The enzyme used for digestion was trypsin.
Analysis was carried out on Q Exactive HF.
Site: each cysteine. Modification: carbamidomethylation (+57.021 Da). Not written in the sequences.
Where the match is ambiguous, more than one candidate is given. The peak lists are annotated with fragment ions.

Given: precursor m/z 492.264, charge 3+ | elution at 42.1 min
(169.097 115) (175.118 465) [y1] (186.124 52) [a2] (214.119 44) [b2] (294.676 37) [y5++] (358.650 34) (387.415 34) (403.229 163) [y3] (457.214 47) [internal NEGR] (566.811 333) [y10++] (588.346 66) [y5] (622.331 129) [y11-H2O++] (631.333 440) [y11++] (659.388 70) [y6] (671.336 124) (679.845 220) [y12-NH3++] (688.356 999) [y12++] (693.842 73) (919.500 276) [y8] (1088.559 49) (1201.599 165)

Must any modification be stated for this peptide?
No.

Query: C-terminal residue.
That is arginine (R).

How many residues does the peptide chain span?
13 residues long.

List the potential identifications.
VNEGRPYAGKIDR (high, 99%)